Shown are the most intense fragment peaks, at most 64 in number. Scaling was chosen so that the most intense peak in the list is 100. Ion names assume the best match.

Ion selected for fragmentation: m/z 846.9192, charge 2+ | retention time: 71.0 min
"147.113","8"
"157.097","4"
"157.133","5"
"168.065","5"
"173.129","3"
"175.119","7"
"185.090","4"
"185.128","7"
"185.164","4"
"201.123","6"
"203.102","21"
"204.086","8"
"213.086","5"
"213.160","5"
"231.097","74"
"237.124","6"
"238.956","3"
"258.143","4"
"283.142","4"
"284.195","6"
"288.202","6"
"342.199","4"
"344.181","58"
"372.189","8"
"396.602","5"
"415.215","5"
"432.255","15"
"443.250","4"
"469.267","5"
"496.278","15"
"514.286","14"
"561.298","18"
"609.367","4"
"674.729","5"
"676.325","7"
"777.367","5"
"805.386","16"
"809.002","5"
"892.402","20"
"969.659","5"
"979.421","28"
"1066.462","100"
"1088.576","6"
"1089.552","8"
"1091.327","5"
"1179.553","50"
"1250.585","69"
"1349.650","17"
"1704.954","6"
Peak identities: 175.119 y1 | 288.202 y2 | 432.255 y4 | 561.298 y5 | 676.325 y6 | 892.402 y8 | 1066.462 y10 | 1179.553 y11 | 1250.585 y12 | 1349.650 y13 | 231.097 b2 | 344.181 b3 | 443.250 b4 | 514.286 b5 | 213.086 b2-H2O | 496.278 b5-H2O | 203.102 a2 | 157.133 int. AI-CO | 173.129 int. IS-CO | 185.128 int. AI | 185.164 int. LV-CO | 201.123 int. IS | 213.160 int. LV | 258.143 int. GSL | 284.195 int. LVA | 342.199 int. ELV
Sequence: TELVAISSSEDEGSLR (confidence 99%)
Explained intensity: 78%
Bond coverage: 11 of 15
Taxon: Rattus norvegicus
Observed mass: 1691.824 Da
Order not shown by the fragments: T1-E2, S9-E10, G13-S14

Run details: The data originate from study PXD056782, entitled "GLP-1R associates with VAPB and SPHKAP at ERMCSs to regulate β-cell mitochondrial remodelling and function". The material is from Rattus norvegicus. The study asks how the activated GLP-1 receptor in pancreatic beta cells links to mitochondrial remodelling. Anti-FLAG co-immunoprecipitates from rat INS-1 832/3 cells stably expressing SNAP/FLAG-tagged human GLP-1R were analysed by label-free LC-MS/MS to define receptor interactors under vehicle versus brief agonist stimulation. Digestion was done with trypsin. Setup: Q Exactive, HCD.